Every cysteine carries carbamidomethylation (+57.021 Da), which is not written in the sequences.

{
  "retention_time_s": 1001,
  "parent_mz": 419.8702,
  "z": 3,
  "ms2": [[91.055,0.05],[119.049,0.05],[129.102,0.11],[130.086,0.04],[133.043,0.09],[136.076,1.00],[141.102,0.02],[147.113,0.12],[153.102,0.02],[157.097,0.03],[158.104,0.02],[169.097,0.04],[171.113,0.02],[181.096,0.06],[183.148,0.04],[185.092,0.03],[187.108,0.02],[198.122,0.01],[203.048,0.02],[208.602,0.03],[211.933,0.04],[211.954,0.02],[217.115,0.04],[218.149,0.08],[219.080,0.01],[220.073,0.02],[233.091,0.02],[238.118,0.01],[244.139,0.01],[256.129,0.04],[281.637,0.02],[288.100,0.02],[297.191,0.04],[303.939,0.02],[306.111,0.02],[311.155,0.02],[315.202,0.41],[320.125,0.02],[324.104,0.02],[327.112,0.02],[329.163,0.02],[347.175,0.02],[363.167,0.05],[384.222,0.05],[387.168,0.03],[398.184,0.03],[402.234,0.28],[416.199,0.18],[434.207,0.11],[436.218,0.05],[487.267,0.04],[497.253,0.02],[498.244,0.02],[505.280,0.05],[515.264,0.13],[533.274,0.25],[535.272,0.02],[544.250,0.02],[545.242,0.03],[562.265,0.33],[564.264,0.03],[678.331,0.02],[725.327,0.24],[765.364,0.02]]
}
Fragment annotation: y1-H2O+ 129.102 | y1-NH3+ 130.086 | imm(C(cam)) 133.043 | imm(Y) 136.076 | internal-PA-CO 141.102 | y1+ 147.113 | internal-SP-CO 157.097 | y3++ 158.104 | internal-PA 169.097 | internal-SP 185.092 | internal-SV 187.108 | b2-H2O+ 198.122 | b4-H2O++ 208.602 | y2+ 218.149 | internal-SM 219.080 | internal-SPA-H2O 238.118 | internal-SPA 256.129 | y5++ 281.637 | internal-SMS-H2O 288.100 | y3-H2O+ 297.191 | internal-SMS 306.111 | y3+ 315.202 | b3-H2O+ 329.163 | b3+ 347.175 | y6++ 363.167 | y4-H2O+ 384.222 | y4+ 402.234 | b4-H2O+ 416.199 | b4+ 434.207 | a5+ 505.280 | b5-H2O+ 515.264 | b5+ 533.274 | y5-H2O+ 544.250 | y5-NH3+ 545.242 | y5+ 562.265 | b6-H2O+ 678.331 | y6+ 725.327
Candidate peptides: {"KSMSVYCSPAK": "secure, 99%"}
Mass error: -0.4 ppm
Cleavages seen: 8 of 10
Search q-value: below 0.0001
Species: Mus musculus
Neutral mass: 1256.589 Da
Residues the ladder does not order: K1-M3

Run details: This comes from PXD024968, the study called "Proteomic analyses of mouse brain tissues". Species sampled: Mus musculus. Protease for the digest: trypsin. Spectra from Q Exactive HF, fragmentation method HCD.